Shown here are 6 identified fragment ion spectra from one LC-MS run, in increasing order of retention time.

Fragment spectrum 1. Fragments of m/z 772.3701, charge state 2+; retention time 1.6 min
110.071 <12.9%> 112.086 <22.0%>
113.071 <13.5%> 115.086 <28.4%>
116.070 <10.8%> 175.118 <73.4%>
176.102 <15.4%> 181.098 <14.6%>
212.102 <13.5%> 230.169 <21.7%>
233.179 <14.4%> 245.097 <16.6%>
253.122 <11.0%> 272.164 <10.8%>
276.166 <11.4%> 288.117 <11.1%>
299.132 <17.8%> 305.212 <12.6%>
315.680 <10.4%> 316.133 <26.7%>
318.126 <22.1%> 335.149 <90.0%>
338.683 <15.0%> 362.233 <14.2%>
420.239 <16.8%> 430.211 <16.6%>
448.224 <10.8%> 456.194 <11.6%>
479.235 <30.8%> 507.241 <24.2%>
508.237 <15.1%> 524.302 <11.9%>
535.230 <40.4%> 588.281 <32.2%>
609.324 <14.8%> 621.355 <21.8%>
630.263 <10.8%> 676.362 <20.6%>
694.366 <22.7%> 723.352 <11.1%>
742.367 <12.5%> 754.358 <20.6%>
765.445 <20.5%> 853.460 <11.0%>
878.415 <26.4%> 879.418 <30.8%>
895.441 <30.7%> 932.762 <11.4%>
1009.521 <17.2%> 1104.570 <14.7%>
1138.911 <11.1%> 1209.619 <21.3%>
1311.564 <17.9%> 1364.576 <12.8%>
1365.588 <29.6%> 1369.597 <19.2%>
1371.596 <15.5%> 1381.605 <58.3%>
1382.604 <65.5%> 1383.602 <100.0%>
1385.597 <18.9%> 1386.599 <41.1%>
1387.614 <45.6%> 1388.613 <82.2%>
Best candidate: [+304.2071]-GSGSTVSEAEC[+57.0215]R
How sure: good
Calculated mass: 1542.7269 Da; Precursor error: -0.8 ppm; Residues the ladder does not order: S2-T5, V6-E8, A9-E10
What each peak is:
y1 +R 175.118
y2 +C[+57.0215] 335.149
y4 +AE 535.230
b1 +[+304.2071]-G 362.233
b5 694.366
b8 +VSE 1009.521
b11 +AEC[+57.0215] 1369.597
y2-NH3 318.126
b5-H2O 676.362
internal-SEA 288.117
imm R-NH3 112.086
cleaved tag 305.212

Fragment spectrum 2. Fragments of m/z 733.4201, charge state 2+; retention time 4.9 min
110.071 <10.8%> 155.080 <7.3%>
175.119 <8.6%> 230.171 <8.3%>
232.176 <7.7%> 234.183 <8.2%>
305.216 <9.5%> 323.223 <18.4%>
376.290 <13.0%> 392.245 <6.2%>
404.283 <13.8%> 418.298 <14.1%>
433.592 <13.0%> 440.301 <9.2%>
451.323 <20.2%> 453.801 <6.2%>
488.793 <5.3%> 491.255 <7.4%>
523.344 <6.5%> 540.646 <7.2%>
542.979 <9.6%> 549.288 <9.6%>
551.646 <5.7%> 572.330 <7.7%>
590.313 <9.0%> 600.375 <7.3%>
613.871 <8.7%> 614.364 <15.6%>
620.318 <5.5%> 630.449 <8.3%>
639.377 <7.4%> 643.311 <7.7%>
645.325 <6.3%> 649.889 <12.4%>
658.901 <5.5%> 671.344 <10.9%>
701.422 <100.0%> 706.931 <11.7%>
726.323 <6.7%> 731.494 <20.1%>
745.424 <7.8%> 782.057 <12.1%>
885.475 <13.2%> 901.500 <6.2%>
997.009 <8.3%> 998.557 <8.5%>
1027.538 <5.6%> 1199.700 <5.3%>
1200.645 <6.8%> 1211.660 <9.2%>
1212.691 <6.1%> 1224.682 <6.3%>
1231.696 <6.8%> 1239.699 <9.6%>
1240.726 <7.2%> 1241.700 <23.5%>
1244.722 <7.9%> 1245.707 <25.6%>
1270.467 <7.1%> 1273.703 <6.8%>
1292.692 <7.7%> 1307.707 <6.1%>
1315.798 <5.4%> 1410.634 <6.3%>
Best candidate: [+304.2071]-VILTPM[+15.9949]TAGSR
How sure: good
Calculated mass: 1464.8295 Da; Precursor error: -2.6 ppm; Residues the ladder does not order: P5-M6, T7-S10
What each peak is:
y1 +R 175.119
y5 491.255
b1 +[+304.2071]-V 404.283
b3 +IL 630.449
b4 +T 731.494
y7-CH4SO 671.344
y9-CH4SO 885.475
y10-CH4SO 998.557
b10-H2O 1273.703
a1 376.290
precursor-CH4SO++ 701.422
cleaved tag 305.216

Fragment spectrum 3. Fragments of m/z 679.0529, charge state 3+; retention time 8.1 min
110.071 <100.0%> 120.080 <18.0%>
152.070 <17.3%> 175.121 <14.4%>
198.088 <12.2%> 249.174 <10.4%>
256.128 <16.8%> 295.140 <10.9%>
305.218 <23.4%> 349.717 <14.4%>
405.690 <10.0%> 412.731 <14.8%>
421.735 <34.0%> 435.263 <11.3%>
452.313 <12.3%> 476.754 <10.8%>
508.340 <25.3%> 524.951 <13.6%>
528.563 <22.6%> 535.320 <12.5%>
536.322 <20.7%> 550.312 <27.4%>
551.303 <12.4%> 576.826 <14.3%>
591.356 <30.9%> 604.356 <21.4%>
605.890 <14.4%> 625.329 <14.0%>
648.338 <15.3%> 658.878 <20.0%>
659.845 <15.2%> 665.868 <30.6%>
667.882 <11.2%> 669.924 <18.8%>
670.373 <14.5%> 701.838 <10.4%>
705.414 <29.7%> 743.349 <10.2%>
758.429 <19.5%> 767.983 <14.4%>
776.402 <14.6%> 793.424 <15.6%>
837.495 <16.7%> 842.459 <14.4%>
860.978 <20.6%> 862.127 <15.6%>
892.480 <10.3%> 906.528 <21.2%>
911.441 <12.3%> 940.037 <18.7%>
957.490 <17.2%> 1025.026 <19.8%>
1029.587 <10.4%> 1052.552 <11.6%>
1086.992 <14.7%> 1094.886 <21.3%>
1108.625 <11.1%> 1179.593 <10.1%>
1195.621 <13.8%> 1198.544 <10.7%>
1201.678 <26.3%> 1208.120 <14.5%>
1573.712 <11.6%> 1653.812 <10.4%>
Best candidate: [+304.2071]-ADLTHLLSPQM[+15.9949]GK[+304.2071]
How sure: good
Calculated mass: 2034.1429 Da; Precursor error: -3.0 ppm; Residues the ladder does not order: A1-L3, L6-M11, G12-K13
What each peak is:
y2 +GK[+304.2071] 508.340
y9++ 665.868
b3 +[+304.2071]-ADL 604.356
b4 +T 705.414
b5 +H 842.459
b5++ 421.735
b5-H2O++ 412.731
imm H 110.071

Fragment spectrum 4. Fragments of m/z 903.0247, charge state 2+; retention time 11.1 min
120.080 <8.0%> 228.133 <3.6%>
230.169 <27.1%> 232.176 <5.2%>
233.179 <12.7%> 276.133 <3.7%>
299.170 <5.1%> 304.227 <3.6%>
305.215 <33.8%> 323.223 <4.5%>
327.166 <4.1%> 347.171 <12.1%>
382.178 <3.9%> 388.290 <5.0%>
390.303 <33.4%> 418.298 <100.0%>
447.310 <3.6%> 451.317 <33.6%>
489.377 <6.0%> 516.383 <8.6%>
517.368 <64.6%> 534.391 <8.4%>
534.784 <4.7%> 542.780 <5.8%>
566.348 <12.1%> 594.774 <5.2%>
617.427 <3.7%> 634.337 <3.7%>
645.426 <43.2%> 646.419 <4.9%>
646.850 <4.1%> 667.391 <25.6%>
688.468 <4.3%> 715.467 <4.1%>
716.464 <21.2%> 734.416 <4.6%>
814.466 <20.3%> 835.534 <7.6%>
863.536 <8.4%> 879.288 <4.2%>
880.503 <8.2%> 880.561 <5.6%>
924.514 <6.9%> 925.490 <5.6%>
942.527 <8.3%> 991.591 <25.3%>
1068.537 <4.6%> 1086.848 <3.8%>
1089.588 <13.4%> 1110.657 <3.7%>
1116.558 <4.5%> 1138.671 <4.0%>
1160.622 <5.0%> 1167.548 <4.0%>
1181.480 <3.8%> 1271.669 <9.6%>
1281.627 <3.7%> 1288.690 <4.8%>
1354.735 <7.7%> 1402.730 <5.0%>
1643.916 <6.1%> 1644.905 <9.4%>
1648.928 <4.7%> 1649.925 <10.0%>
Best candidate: [+304.2071]-LVQAFQFTDK[+304.2071]
How sure: firm
Calculated mass: 1804.0380 Da; Precursor error: -1.8 ppm; Residues the ladder does not order: none
What each peak is:
y1 +K[+304.2071] 451.317
y2 +D 566.348
y3 +T 667.391
y4 +F 814.466
y5 +Q 942.527
y6 +F 1089.588
y7 +A 1160.622
y8 +Q 1288.690
b1 +[+304.2071]-L 418.298
b2 +V 517.368
b3 +Q 645.426
b4 +A 716.464
b5 +F 863.536
b6 +Q 991.591
b7 +F 1138.671
b9 +TD 1354.735
y5-H2O 924.514
y5-NH3 925.490
y8-NH3 1271.669
a1 390.303
a2 489.377
a3 617.427
a4 688.468
a5 835.534
internal-VQ 228.133
internal-FQ 276.133
internal-VQA 299.170
internal-QAF 347.171
imm F 120.080
cleaved tag 305.215

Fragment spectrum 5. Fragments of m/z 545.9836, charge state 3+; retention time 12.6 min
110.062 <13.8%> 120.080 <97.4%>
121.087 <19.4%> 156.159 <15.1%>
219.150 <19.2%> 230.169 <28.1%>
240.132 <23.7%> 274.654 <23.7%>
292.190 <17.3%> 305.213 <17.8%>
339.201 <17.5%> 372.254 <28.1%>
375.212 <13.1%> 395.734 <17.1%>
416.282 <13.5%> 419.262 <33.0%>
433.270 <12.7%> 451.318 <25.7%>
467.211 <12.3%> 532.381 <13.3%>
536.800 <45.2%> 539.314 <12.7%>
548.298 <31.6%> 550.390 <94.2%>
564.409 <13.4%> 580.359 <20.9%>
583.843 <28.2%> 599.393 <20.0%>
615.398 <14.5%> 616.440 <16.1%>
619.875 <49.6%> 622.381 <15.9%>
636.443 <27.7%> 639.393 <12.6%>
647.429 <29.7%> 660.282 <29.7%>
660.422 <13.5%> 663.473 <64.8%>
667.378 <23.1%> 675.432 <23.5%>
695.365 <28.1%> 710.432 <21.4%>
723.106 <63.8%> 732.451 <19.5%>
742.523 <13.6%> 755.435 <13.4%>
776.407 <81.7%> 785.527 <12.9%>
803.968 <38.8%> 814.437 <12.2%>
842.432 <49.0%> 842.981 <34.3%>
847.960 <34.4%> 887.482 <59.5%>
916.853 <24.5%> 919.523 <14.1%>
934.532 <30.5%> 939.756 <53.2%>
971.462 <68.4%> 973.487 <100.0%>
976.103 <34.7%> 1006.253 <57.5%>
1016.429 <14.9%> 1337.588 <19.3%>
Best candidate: [+304.2071]-NEFFMLVK[+304.2071]
How sure: firm
Calculated mass: 1634.9351 Da; Precursor error: -3.8 ppm; Residues the ladder does not order: none
What each peak is:
y1 +K[+304.2071] 451.318
y2 +V 550.390
y3 +L 663.473
b1 +[+304.2071]-N 419.262
b2 +E 548.298
b3 +F 695.365
b4 +F 842.432
b5 +M 973.487
y2-H2O 532.381
a3 667.378
a4 814.437
imm F 120.080
cleaved tag 305.213

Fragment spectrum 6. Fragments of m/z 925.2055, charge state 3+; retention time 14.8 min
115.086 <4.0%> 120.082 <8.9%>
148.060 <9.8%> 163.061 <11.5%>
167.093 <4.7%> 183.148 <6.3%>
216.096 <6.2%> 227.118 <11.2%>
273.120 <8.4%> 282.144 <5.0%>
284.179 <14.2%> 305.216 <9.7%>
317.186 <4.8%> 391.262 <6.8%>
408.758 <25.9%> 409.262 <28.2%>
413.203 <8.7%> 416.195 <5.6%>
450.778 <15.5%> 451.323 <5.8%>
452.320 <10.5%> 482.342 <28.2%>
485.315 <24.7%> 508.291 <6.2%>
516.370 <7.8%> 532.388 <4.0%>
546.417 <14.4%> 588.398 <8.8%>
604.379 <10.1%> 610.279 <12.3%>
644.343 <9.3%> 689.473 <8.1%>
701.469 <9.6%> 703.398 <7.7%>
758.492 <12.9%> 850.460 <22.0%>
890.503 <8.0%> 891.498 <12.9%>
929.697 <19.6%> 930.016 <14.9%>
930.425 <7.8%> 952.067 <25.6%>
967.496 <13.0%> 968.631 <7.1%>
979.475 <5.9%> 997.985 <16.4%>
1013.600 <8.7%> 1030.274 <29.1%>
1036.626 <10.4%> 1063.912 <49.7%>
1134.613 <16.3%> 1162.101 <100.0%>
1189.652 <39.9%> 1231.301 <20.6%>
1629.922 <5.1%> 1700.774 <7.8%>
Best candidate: [+304.2071]-LVAVETNLASLENFPIGHLK[+304.2071]
How sure: good
Calculated mass: 2772.6035 Da; Precursor error: -3.2 ppm; Residues the ladder does not order: L1-L8, A9-F14, P15-I16, H18-L19
What each peak is:
y1 +K[+304.2071] 451.323
y3 +HL 701.469
y4 +G 758.492
y6 +PI 968.631
y12 1629.922
b7-H2O 1013.600
imm F 120.082
cleaved tag 305.216

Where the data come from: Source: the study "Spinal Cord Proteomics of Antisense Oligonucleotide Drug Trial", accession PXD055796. Sample source (organism): Homo sapiens. The sample: run type: fraction series; material: spinal cord tissue; extract: high-pH reversed-phase peptide fraction; fraction: 25. Digestion protease: trypsin. For these measurements the instrument was Orbitrap Astral and fragmentation was done by HCD.